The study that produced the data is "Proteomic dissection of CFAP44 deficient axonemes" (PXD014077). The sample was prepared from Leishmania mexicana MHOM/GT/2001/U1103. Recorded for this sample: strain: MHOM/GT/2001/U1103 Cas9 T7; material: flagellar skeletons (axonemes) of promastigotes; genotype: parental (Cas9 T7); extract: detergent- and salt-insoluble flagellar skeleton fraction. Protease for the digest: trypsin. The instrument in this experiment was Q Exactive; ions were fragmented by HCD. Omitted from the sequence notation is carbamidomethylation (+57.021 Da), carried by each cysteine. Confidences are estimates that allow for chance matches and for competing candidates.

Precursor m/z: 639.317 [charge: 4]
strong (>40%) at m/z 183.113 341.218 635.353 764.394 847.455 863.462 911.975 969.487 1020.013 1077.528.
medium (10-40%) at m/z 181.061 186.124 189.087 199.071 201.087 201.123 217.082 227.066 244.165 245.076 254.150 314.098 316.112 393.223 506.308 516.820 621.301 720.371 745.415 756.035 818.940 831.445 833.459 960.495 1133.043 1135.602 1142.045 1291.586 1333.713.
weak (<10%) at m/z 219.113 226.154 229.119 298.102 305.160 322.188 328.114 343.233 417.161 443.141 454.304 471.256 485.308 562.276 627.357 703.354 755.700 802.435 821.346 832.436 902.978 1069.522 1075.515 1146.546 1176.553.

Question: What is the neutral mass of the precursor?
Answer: Take the m/z, subtract 1.00728, multiply what remains by 4, and you get 2553.239 Da.

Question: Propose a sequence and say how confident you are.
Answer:
#1 VTAEDTDEGFRPTSGKVEEIAFR - 0.99

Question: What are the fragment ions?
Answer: 183.113 (b2-H2O) | 186.124 (internal GK) | 189.087 (internal TS) | 199.071 (internal DT-H2O) | 201.087 (internal AE) | 201.123 (b2) | 217.082 (internal DT) | 219.113 (internal AF) | 227.066 (internal ED-H2O) | 229.119 (internal VE) | 244.165 (a3) | 245.076 (internal ED) | 254.150 (b3-H2O) | 298.102 (internal AED-H2O) | 305.160 (y2-NH3) | 316.112 (internal AED) | 322.188 (y2) | 393.223 (y3) | 417.161 (internal TAED) | 471.256 (internal PTSGK) | 506.308 (y4) | 635.353 (y5) | 745.415 (y13^2) | 764.394 (y6) | 818.940 (y14^2) | 847.455 (y15^2) | 863.462 (y7) | 902.978 (y16-H2O^2) | 911.975 (y16^2) | 960.495 (y17-H2O^2) | 969.487 (y17^2) | 1020.013 (y18^2) | 1077.528 (y19^2) | 1133.043 (y20-H2O^2) | 1135.602 (y10) | 1142.045 (y20^2) | 1333.713 (y12)

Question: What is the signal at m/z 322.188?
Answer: The annotation at m/z 322.188 is y2, which stands for the last 2 residues (FR), charge 1+.